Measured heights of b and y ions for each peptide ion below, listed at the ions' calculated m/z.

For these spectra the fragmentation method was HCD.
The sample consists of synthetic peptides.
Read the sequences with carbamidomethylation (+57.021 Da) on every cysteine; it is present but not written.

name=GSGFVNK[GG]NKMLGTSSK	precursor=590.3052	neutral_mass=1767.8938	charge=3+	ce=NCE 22
#M/Z Int. ion
918.443 30 b8
812.927 779 y14^2+
804.400 120 b7
784.417 290 y13^2+
723.371 200 y7
710.882 999 y12^2+
661.348 739 y11^2+
645.835 90 b11^2+
604.327 80 y10^2+
592.330 230 y6
589.293 110 b10^2+
562.262 50 b6
523.773 70 b9^2+
483.258 80 y9^2+
479.246 150 y5
448.219 100 b5
426.236 60 y8^2+
362.189 20 y7^2+
349.151 150 b4
234.145 10 y2
202.082 20 b3
147.113 30 y1
145.061 140 b2

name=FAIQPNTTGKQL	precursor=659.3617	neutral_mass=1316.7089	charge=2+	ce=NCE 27
#M/Z Int. ion
1099.611 70 y10
1058.563 90 b10
986.527 130 y9
873.446 30 b8
858.468 999 y8
647.372 50 y6
593.814 100 b11^2+
550.309 60 y10^2+
546.325 20 y5
493.767 50 y9^2+
460.255 160 b4
445.277 50 y4
429.738 60 y8^2+
332.197 160 b3
260.160 50 y2
219.113 300 b2
132.102 50 y1

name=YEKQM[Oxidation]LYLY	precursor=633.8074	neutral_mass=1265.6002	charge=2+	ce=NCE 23
#M/Z Int. ion
1103.544 60 y8
1085.534 500 b8
974.502 330 y7
972.450 999 b7
846.407 30 y6
809.386 380 b6
718.348 20 y5
696.302 110 b5
571.313 30 y4
549.267 50 b4
543.270 809 b8^2+
486.728 559 b7^2+
458.229 110 y3
421.208 30 b3
405.197 100 b6^2+
295.165 819 y2
293.113 250 b2
182.081 649 y1

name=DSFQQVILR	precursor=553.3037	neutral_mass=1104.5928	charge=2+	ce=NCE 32
#M/Z Int. ion
903.541 190 y7
756.473 699 y6
705.320 30 b6
628.414 999 y5
606.252 50 b5
500.355 490 y4
478.193 60 b4
452.274 40 y7^2+
401.287 410 y3
378.740 30 y6^2+
350.135 50 b3
288.203 290 y2
203.066 120 b2
175.119 280 y1

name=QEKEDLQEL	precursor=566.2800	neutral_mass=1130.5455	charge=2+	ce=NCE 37
#M/Z Int. ion
871.416 53 b7
743.357 386 b6
630.273 210 b5
515.246 105 b4
386.203 35 b3
372.182 158 b6^2+
315.640 53 b5^2+
261.145 70 y2
258.108 263 b2
132.102 999 y1

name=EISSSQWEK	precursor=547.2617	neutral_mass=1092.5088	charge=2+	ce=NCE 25
#M/Z Int. ion
964.473 10 y8
851.389 999 y7
764.357 300 y6
677.325 370 y5
590.293 110 y4
482.740 20 y8^2+
462.235 150 y3
426.198 240 y7^2+
417.198 70 b4
382.682 40 y6^2+
330.166 40 b3
276.155 80 y2
243.134 180 b2
147.113 140 y1

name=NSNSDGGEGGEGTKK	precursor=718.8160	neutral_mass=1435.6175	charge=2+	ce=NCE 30
#M/Z Int. ion
1235.550 340 y13
1121.507 689 y12
1034.475 589 y11
919.448 999 y10
862.427 260 y9
805.405 180 y8
676.362 579 y7
661.795 490 y14^2+
619.341 120 y6
618.279 470 y13^2+
562.320 50 y5
561.257 190 y12^2+
518.184 90 b5
517.741 40 y11^2+
460.228 100 y10^2+
433.277 280 y4
403.157 150 b4
376.255 50 y3
316.125 180 b3
275.208 100 y2
202.082 759 b2
147.113 290 y1

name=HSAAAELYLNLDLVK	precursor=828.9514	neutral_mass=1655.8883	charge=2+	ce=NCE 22
#M/Z Int. ion
1519.837 415 y14
1510.790 307 b14
1432.805 999 y13
1411.722 215 b13
1361.767 230 y12
1298.638 230 b12
1290.730 400 y11
1219.693 476 y10
1090.651 584 y9
977.567 645 y8
956.484 246 b9
843.400 461 b8
814.503 307 y7
706.364 292 b13^2+
701.419 307 y6
680.336 461 b7
649.822 353 b12^2+
567.252 584 b6
438.210 338 b5
367.172 323 b4
359.265 323 y3
225.098 999 b2
147.113 384 y1

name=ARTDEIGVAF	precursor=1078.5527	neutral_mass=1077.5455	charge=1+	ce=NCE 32
#M/Z Int. ion
913.474 260 b9
842.437 180 b8
743.368 110 b7
686.347 120 b6
573.263 519 b5
444.220 999 b4
228.146 70 b2

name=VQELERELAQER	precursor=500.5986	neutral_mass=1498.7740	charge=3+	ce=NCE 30
#M/Z Int. ion
884.447 10 b7
745.384 20 y6
700.860 480 y11^2+
636.831 999 y10^2+
616.341 20 y5
572.309 170 y9^2+
515.767 50 y8^2+
503.257 60 y4
451.246 60 y7^2+
432.220 30 y3
357.177 10 b3
228.134 90 b2
175.119 50 y1